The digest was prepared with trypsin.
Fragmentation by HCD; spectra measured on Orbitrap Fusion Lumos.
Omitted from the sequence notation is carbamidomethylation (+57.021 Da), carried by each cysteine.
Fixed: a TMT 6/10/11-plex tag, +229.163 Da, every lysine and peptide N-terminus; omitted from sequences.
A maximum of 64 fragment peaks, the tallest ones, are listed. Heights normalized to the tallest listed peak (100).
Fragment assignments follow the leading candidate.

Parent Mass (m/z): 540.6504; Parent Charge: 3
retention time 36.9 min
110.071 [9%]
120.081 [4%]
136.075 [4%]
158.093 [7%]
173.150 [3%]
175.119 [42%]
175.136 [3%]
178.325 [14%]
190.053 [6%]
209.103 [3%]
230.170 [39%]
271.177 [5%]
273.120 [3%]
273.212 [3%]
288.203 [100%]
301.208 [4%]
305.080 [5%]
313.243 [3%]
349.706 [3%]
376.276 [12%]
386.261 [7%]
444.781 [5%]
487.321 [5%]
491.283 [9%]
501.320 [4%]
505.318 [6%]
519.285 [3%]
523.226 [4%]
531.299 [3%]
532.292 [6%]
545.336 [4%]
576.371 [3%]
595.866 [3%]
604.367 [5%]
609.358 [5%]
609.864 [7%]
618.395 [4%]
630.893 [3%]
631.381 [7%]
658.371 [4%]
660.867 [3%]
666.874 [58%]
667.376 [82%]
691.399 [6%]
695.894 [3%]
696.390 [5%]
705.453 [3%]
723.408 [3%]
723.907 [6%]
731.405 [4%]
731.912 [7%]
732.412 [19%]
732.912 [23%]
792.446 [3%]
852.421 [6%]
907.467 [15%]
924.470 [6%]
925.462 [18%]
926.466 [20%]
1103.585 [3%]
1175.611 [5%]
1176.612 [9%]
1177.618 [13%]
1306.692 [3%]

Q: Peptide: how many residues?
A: 10 residues long.

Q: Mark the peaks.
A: y1 at 175.119 | y2 at 288.203 | b1 at 301.208 | b3 at 531.299 | b4++ at 444.781 | b5++ at 501.320 | b7++ at 609.358 | b8++ at 666.874 | b9++ at 723.408 | y1-NH3 at 158.093 | y2-NH3 at 271.177 | a1 at 273.212 | whole tag at 230.170 | b7++ isotope at 609.864 | b8++ isotope at 667.376

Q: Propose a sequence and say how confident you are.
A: ATEKISEDLR (99%)

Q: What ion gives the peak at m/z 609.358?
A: mz=609.358; ion=b7++; description=the first 7 residues (ATEKISE), charge 2+